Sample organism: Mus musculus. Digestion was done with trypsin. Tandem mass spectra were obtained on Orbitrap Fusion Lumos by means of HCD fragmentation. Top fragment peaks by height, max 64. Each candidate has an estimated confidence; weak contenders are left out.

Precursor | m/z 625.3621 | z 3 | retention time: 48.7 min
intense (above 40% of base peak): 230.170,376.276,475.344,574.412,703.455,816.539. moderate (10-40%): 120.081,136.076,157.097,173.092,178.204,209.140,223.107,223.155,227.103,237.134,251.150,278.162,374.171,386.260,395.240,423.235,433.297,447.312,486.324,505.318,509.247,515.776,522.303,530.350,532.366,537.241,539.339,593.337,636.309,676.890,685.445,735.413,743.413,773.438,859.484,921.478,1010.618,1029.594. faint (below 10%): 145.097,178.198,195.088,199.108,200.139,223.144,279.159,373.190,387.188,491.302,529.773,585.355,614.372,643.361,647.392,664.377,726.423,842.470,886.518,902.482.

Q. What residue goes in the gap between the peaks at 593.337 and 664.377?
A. The residue matching the gap of 71.040 is alanine (A), residue mass 71.037.

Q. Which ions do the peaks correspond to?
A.
376.276  y1+
475.344  y2+
574.412  y3+
703.455  y4+
816.539  y5+
1010.618  y7+
676.890  y11++
726.423  y12++
173.092  b2+
423.235  b4+
522.303  b5+
593.337  b6+
664.377  b7+
735.413  b8+
921.478  b10+
529.773  b11++
685.445  y4-H2O+
145.097  a2+
395.240  a4+
195.088  internal GH
209.140  internal HV-CO
223.155  internal LH-CO
237.134  internal HV
251.150  internal LH
230.170  intact tag

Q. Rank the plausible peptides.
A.
  TALHVAAAEGHIEVVK(tmt) 99%